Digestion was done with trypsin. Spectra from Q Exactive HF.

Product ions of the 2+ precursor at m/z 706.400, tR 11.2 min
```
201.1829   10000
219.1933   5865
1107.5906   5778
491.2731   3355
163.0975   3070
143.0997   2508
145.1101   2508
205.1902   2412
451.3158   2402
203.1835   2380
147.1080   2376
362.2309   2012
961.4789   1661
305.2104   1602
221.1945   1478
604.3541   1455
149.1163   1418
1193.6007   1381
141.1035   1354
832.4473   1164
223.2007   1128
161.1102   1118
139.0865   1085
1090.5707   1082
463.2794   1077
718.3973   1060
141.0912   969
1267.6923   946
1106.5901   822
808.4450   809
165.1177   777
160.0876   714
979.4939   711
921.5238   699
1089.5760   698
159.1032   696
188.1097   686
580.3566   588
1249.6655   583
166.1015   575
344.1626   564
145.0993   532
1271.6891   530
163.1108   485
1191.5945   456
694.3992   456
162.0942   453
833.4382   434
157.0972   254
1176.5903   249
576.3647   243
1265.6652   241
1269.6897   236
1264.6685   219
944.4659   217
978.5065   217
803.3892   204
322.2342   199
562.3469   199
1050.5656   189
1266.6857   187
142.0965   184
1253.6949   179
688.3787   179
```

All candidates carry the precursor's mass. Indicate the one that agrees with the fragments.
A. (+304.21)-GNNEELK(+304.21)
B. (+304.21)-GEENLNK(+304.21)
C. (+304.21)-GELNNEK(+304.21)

C

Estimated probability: 0.99
Assignments: 305.2104 -> intact tag, 362.2309 -> b1, 451.3158 -> y1, 463.2794 -> a2, 491.2731 -> b2, 562.3469 -> y2-H2O, 576.3647 -> a3, 580.3566 -> y2, 604.3541 -> b3, 694.3992 -> y3, 718.3973 -> b4, 808.4450 -> y4, 832.4473 -> b5, 921.5238 -> y5, 961.4789 -> b6, 1050.5656 -> y6